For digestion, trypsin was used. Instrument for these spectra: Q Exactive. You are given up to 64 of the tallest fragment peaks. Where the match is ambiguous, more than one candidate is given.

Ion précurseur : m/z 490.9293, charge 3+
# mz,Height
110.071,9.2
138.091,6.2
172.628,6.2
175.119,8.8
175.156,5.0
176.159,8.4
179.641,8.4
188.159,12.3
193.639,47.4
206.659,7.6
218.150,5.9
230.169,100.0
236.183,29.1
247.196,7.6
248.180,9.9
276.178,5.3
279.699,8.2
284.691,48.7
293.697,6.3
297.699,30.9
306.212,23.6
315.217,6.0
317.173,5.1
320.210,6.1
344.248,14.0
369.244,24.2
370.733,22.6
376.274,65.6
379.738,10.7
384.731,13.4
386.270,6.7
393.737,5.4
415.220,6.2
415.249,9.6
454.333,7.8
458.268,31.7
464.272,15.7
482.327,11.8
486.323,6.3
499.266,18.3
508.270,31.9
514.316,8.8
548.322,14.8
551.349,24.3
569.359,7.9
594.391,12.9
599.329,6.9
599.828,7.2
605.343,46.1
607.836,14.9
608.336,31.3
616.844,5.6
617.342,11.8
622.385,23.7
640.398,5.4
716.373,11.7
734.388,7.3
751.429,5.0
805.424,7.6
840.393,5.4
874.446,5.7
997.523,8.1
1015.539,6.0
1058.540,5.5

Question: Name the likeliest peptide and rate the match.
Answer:
1) (tmt)-RLS(ph)AEGGDK(tmt), 99%

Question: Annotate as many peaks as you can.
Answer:
* 376.27 = y1
* 548.32 = y3
* 605.34 = y4
* 734.39 = y5
* 805.42 = y6
* 386.27 = b1
* 193.64 = b1^2
* 716.37 = y5-H2O
* 874.45 = y7-H3PO4
* 482.33 = b2-NH3
* 284.69 = b3-H3PO4^2
* 320.21 = b4-H3PO4^2
* 384.73 = b5-H3PO4^2
* 997.52 = b8-H3PO4
* 499.27 = b8-H3PO4^2
* 458.27 = prec-H3PO4^3
* 230.17 = intact tag